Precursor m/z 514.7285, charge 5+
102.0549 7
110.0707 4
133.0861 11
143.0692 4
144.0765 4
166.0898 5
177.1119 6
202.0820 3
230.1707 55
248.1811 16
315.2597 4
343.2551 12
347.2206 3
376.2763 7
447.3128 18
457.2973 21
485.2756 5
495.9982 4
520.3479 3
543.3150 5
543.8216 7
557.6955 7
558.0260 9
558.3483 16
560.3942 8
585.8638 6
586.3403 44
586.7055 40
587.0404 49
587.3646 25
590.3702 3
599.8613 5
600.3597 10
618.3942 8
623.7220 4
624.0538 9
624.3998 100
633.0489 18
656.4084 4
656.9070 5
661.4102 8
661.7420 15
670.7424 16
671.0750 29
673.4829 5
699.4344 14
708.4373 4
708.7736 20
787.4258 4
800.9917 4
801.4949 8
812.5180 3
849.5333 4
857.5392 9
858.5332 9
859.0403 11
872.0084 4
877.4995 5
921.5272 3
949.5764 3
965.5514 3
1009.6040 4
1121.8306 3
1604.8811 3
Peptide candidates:
- (+229.16)-INEILSNALK(+229.16)RGEIIAK(+229.16) (almost certain)
Precursor error: +4.9 ppm | Share of listed intensity explained: 62% | Backbone bonds with an ion: 11 of 16 | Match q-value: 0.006 | Protein: Heterogeneous nuclear ribonucleoprotein M (Hnrnpm, Q9D0E1) | Position in protein: 371-387 | Neutral mass: 2568.606 Da
Fragment ions: 102.0549 -> imm E | 202.0820 -> SN internal | 230.1707 -> tag ion | 315.2597 -> a1 | 343.2551 -> b1 | 376.2763 -> y1 | 447.3128 -> y2 | 457.2973 -> b2 | 495.9982 -> y9^3 | 557.6955 -> y11^3 | 558.0260 -> y11^3 M+1 | 558.3483 -> a3 | 560.3942 -> y3 | 586.3403 -> b3 | 586.7055 -> y12^3 | 587.0404 -> y12^3 M+1 | 624.3998 -> y13^3 | 633.0489 -> b13^3 | 670.7424 -> b14^3 | 671.0750 -> b14^3 M+1 | 673.4829 -> y4 | 708.4373 -> b15^3

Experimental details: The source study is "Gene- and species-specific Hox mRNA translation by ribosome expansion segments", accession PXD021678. Source organism: Mus musculus. Sample details: strain: C3H/10T1/2; material: cell lysate; extract: 4xS1m aptamer RNA pulldown, RNase A eluate. Proteolysis was carried out with trypsin. Spectra were recorded on LTQ Orbitrap Elite using HCD fragmentation.